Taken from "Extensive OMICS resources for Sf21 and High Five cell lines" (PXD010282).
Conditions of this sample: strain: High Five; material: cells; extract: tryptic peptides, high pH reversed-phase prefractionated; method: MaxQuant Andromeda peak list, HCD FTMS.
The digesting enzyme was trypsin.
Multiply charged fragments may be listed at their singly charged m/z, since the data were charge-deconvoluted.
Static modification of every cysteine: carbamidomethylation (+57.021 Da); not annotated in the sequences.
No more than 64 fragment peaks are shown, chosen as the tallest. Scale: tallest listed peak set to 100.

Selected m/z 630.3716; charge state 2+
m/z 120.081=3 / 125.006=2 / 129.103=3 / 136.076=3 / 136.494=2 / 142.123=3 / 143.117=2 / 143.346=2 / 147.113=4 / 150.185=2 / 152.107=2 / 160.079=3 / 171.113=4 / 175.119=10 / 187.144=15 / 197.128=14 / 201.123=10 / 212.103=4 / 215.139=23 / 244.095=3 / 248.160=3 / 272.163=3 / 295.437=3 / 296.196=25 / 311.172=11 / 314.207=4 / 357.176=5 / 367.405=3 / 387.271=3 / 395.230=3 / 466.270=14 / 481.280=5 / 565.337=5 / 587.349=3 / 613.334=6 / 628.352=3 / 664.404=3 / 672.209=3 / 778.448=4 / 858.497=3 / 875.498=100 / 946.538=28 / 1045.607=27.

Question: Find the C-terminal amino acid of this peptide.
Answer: K, lysine.

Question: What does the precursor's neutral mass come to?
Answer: Mass (neutral) 1258.729 Da, computed as (m/z − 1.00728) × 2.

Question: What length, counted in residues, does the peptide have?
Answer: It contains 12 residues.

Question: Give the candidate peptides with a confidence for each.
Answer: LTVAPNVVAFTK, 0.99

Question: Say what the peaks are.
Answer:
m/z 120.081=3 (imm(F)) / 125.006=2 (?) / 129.103=3 (y1-H2O+) / 136.076=3 (?) / 136.494=2 (?) / 142.123=3 (?) / 143.117=2 (int VA-CO) / 143.346=2 (?) / 147.113=4 (y1+) / 150.185=2 (?) / 152.107=2 (?) / 160.079=3 (?) / 171.113=4 (int VA) / 175.119=10 (?) / 187.144=15 (a2+) / 197.128=14 (b2-H2O+) / 201.123=10 (int TV) / 212.103=4 (int PN) / 215.139=23 (b2+) / 244.095=3 (?) / 248.160=3 (y2+) / 272.163=3 (int TVA) / 295.437=3 (?) / 296.196=25 (b3-H2O+) / 311.172=11 (int PNV) / 314.207=4 (b3+) / 357.176=5 (?) / 367.405=3 (?) / 387.271=3 (?) / 395.230=3 (y3+) / 466.270=14 (y4+) / 481.280=5 (int PNVVA) / 565.337=5 (y5+) / 587.349=3 (?) / 613.334=6 (?) / 628.352=3 (?) / 664.404=3 (y6+) / 672.209=3 (?) / 778.448=4 (y7+) / 858.497=3 (?) / 875.498=100 (y8+) / 946.538=28 (y9+) / 1045.607=27 (y10+).

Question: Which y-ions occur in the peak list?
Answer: y1, y2, y3, y4, y5, y6, y7, y8, y9 and y10.

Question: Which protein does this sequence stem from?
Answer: Ras-specific guanine nucleotide-releasing factor RalGPS2 isoform X1 (LOC118270069, A0A9R0EL15, Spodoptera frugiperda), residues 139 to 150; the same sequence is also encoded elsewhere (other genes: 2).

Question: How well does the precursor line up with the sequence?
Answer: The calculated m/z is 630.3715, so the error is +0.1 ppm.